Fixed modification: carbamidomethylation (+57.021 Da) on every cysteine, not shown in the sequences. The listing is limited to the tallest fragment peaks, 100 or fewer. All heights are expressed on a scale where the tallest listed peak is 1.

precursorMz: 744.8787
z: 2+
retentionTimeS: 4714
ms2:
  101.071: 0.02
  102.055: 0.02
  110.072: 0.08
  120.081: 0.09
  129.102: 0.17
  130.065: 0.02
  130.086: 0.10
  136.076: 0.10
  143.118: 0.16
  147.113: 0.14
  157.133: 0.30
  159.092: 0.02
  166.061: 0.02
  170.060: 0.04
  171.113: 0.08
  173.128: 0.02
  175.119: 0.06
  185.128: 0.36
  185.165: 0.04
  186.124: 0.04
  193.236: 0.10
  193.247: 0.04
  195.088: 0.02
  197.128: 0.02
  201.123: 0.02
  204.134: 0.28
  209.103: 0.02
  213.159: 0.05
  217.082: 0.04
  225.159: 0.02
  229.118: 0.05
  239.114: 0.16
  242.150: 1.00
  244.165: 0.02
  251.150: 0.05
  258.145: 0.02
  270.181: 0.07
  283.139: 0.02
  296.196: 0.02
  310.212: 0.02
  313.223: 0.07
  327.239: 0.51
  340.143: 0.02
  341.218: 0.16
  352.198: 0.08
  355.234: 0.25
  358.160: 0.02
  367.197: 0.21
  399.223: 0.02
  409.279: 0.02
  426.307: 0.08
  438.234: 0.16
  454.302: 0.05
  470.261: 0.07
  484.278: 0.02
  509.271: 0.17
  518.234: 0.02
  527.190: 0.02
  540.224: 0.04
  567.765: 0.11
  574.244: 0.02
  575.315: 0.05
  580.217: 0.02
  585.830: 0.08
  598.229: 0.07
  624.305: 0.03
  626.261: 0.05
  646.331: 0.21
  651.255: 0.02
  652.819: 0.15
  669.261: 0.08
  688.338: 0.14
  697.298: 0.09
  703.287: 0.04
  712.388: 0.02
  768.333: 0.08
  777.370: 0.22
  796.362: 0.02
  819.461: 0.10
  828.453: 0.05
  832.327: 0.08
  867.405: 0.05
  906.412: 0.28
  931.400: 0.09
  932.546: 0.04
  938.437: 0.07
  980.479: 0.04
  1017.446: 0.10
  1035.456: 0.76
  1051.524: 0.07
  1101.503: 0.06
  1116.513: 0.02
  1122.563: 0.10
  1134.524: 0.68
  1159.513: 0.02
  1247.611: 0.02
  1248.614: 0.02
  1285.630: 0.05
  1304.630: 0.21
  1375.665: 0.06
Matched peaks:
y1 +K: 147.113
y2 +G: 204.134
y3 +Y: 367.197
y4 +A: 438.234
y5 +A: 509.271
y6 +H: 646.331
y7 +M: 777.370
y8 +E: 906.412
y9 +E: 1035.456
y9++: 518.234
y10 +V: 1134.524
y10++: 567.765
y11 +L: 1247.611
y11++: 624.305
y12 +G: 1304.630
y12++: 652.819
y13 +A: 1375.665
y13++: 688.338
b2 +LA: 185.128
b3 +G: 242.150
b4 +L: 355.234
b5 +V: 454.302
b7 +EE: 712.388
b9 +MH: 980.479
b10 +A: 1051.524
b11 +A: 1122.563
b12 +Y: 1285.630
y1-H2O: 129.102
y1-NH3: 130.086
y2-H2O: 186.124
y9-H2O: 1017.446
y10-H2O: 1116.513
a2: 157.133
a4: 327.239
a5: 426.307
int GL-CO: 143.118
int GL: 171.113
int LV-CO: 185.165
int VE-CO: 201.123
int HA: 209.103
int LV: 213.159
int VE: 229.118
int GLV: 270.181
int MHA: 340.143
int AGLV: 341.218
int VEE: 358.160
int GLVE: 399.223
int EEMH: 527.190
imm(E): 102.055
imm(H): 110.072
imm(Y): 136.076
y11 M+1: 1248.614
Peptide call: LAGLVEEMHAAYGK, probability 99%
Modifications: none; Molecular formula: C66H105N17O20S; Error: -0.9 ppm; Share of listed intensity explained: 78%; Backbone bonds with an ion: 13 of 13; From protein: Phosphatidylcholine-sterol acyltransferase (LCAT, P04180); Location: 184-197; Measured neutral mass: 1487.743 Da; Order not shown by the fragments: none

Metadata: Sample origin: Homo sapiens. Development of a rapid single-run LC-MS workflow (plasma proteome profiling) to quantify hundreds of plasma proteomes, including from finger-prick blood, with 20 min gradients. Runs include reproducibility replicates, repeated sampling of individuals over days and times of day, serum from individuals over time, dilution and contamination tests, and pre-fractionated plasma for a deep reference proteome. Recorded for this sample: extract: depleted plasma, basic reversed-phase peptide fraction; fraction: 3. Protease for the digest: trypsin. The fragments were produced by HCD.